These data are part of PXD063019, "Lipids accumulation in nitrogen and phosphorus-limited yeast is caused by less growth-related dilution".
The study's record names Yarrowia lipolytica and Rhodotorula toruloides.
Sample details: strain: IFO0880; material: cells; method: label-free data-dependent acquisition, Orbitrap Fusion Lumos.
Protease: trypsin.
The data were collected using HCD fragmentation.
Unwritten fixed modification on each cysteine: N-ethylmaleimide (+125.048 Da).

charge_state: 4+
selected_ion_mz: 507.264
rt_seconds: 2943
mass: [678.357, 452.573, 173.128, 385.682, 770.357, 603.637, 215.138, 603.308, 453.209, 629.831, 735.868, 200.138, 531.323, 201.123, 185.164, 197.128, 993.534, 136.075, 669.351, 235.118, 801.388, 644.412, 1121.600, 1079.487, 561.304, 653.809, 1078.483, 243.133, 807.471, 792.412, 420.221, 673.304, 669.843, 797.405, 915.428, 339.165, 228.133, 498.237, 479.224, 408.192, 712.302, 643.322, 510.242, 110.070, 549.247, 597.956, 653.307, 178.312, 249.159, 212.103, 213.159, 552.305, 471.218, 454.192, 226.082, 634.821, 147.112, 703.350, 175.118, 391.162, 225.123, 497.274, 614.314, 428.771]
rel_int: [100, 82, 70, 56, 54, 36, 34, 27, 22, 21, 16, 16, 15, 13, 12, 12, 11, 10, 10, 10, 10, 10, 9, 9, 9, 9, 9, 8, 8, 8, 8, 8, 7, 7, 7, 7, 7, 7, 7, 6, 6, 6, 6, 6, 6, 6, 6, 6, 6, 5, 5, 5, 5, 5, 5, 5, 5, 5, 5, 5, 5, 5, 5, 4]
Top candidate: SLQNLDPHQGEYIDRLK
Estimated probability: 99%
Also possible: none found
Matched intensity: 52%
Matched peaks: {"y(1)": 147.11, "y(4)": 531.32, "y(5)": 644.41, "y(6)": 807.47, "y(8)": 993.53, "y(8)²⁺": 497.27, "y(9)": 1121.60, "y(9)²⁺": 561.30, "y(10)²⁺": 629.83, "y(10)³⁺": 420.22, "y(11)²⁺": 678.36, "y(11)³⁺": 452.57, "y(12)²⁺": 735.87, "y(13)²⁺": 792.41, "b(2)": 201.12, "y(3)-NH3²⁺": 200.14, "y(9)-H2O²⁺": 552.31, "y(11)-H2O²⁺": 669.35, "y(11)-NH3²⁺": 669.84, "a(2)": 173.13, "internal-NL": 228.13, "internal-PH": 235.12, "internal-QNLD": 471.22, "internal-PHQGEY": 712.30, "imm H": 110.07, "imm Y": 136.08}